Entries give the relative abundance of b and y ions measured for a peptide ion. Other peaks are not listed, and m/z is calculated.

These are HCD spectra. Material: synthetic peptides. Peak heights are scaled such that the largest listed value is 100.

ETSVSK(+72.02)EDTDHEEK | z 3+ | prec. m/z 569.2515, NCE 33
147.11 25 y1
203.10 15 y3++
231.10 8 b2
276.16 20 y2
379.67 6 y6++
405.20 13 y3
417.20 15 b4
437.18 5 y7++
501.70 6 y8++
542.26 24 y4
601.76 35 y9++
645.28 100 y10++
657.28 6 y5
694.81 9 y11++
738.33 10 y12++
758.33 24 y6
873.36 49 y7
1002.40 67 y8
1202.52 7 y9
1289.55 17 y10

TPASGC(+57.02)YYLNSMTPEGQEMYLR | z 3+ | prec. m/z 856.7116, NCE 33
175.12 100 y1
199.11 26 b2
288.20 25 y2
574.23 34 b6
1354.61 25 y11

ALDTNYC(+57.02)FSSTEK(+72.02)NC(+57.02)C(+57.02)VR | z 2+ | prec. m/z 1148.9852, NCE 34
175.12 100 y1
185.13 71 b2
274.19 29 y2
300.16 48 b3
401.20 27 b4
515.25 27 b5
594.25 20 y4
678.31 46 b6
708.29 69 y5

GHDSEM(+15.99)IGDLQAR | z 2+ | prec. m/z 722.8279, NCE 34
175.12 34 y1
195.09 100 b2
246.16 9 y2
310.11 46 b3
374.21 6 y3
397.15 13 b4
487.30 45 y4
526.19 16 b5
602.33 6 y5
659.35 63 y6
673.22 10 b6
694.32 8 y12++
772.43 25 y7
786.31 3 b7
919.47 10 y8
958.36 4 b9
1048.51 6 y9
1135.54 26 y10
1250.57 33 y11

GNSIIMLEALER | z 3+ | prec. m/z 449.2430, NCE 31
172.07 37 b2
175.12 69 y1
244.65 3 y4++
259.10 13 b3
304.16 45 y2
372.19 16 b4
417.25 72 y3
431.23 18 y7++
485.27 3 b5
488.28 100 y4
587.83 5 y10++
616.31 5 b6
617.33 74 y5
729.40 20 b7
730.41 66 y6
858.44 2 b8
861.45 19 y7
974.53 10 y8

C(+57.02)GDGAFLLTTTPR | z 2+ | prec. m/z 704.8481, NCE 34
175.12 21 y1
218.06 20 b2
272.17 16 y2
333.09 37 b3
373.22 11 y3
390.11 12 b4
401.25 1 y7++
461.14 14 b5
474.27 18 y4
575.31 58 y5
608.21 6 b6
688.40 74 y6
721.30 3 b7
801.48 74 y7
834.38 2 b8
948.55 100 y8
1019.59 20 y9
1076.61 38 y10
1191.64 26 y11
1248.66 12 y12

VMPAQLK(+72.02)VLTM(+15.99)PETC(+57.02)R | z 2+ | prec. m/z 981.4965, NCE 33
175.12 100 y1
231.12 14 b2
640.35 9 b6
939.53 9 b8

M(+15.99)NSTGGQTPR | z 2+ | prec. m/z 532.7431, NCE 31
175.12 11 y1
262.09 87 b2
272.17 36 y2
279.65 1 y5++
349.12 19 b3
358.69 3 y7++
373.22 23 y3
402.20 2 y8++
450.17 2 b4
459.23 1 y9++
507.19 1 b5
558.30 32 y5
564.21 1 b6
615.32 96 y6
692.27 1 b7
716.37 100 y7
793.31 1 b8
803.40 87 y8
917.44 27 y9

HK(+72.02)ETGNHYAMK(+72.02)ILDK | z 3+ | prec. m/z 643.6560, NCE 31
147.11 95 y1
188.12 2 y3++
262.14 47 y2
338.18 54 b2
375.22 46 y3
410.24 5 y6++
438.70 100 b7++
467.22 9 b3
488.31 12 y4
520.23 44 b8++
527.29 1 y8++
555.75 40 b9++
568.27 8 b4
595.82 10 y9++
621.27 16 b10++
625.29 8 b5
681.35 4 y11++
721.33 57 b11++
731.87 10 y12++
739.34 85 b6
777.87 7 b12++
796.39 6 y13++
819.46 27 y6
834.41 4 b13++
876.40 21 b7
890.50 78 y7
891.93 7 b14++
896.45 24 y14++
1039.46 1 b8
1053.56 41 y8
1110.50 5 b9
1190.62 7 y9
1241.54 3 b10
1667.82 3 b13

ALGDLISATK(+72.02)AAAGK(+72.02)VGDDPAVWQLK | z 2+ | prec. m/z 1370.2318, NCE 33
147.11 4 y1
185.13 7 b2
242.15 4 b3
260.20 10 y2
357.18 25 b4
388.26 8 y3
470.26 27 b5
574.33 50 y4
583.34 9 b6
670.38 6 b7
673.40 9 y5
741.41 5 b8
744.44 3 y6
806.45 4 b16++
841.49 100 y7
956.52 18 y8
1042.58 3 b10
1071.55 8 y9
1113.61 5 b11
1128.57 29 y10
1184.65 1 b12
1227.64 19 y11
1255.69 2 b13
1427.75 6 y12
1484.77 18 y13
1555.81 14 y14
1626.85 14 y15
1697.89 11 y16
1898.00 3 y17
1898.97 3 b19
1999.05 2 y18

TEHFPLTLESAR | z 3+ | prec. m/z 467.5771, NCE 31
175.12 31 y1
231.62 1 y4++
246.16 10 y2
258.12 4 b4++
288.16 4 y5++
306.64 9 b5++
333.19 62 y3
368.16 29 b3
395.23 4 y7++
413.71 7 b7++
462.23 100 y4
515.22 39 b4
575.31 44 y5
612.28 8 b5
676.36 31 y6
725.36 16 b6
789.45 2 y7
826.41 9 b7
939.49 1 b8

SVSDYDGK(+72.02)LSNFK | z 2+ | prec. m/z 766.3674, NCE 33
147.11 52 y1
187.11 100 b2
274.14 5 b3
294.18 21 y2
389.17 7 b4
408.22 17 y3
495.26 32 y4
608.34 21 y5
865.48 13 y7